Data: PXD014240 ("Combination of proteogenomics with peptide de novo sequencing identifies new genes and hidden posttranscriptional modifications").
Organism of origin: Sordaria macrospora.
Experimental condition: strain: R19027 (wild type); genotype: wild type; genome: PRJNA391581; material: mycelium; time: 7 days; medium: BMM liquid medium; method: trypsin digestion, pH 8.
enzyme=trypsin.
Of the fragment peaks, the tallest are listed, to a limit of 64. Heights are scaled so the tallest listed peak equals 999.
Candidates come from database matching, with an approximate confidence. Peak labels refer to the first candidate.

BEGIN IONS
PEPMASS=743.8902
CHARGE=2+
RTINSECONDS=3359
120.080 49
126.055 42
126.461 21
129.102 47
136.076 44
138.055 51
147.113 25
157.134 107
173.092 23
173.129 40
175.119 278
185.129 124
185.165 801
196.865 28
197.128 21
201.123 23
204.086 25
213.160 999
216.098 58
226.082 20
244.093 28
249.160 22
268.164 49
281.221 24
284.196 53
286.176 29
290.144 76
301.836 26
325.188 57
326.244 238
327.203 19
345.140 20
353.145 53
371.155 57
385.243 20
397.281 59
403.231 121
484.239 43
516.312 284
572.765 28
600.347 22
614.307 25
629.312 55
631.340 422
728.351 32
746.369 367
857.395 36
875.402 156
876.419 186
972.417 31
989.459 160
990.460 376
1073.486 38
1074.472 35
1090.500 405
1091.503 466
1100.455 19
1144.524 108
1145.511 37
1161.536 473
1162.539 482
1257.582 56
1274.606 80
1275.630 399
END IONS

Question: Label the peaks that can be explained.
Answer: [(175.119, "y1 +R"), (290.144, "y2 +D"), (403.231, "y3 +L"), (516.312, "y4 +I"), (631.340, "y5 +D"), (746.369, "y6 +N(deam)"), (875.402, "y7 +E"), (989.459, "y8 +N"), (1090.500, "y9 +T"), (1161.536, "y10 +A"), (1274.606, "y11 +I"), (213.160, "b2 +LV"), (326.244, "b3 +I"), (397.281, "b4 +A"), (614.307, "y5-NH3"), (728.351, "y6-H2O"), (857.395, "y7-H2O"), (972.417, "y8-NH3"), (1073.486, "y9-NH3"), (1144.524, "y10-NH3"), (572.765, "y10-NH3²⁺"), (1257.582, "y11-NH3"), (185.165, "a2"), (157.134, "internal IA-CO"), (173.092, "internal AT"), (185.129, "internal IA"), (216.098, "internal TN"), (226.082, "internal NE-H2O"), (244.093, "internal NE"), (268.164, "internal IAT-H2O"), (284.196, "internal VIA"), (286.176, "internal IAT"), (345.140, "internal TNE"), (385.243, "internal VIAT"), (1091.503, "y9+i"), (1162.539, "y10+i")]

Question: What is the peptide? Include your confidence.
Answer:
1. LVIATNEN(deam)DILDR (very high)

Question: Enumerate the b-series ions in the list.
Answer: b2, b3 and b4.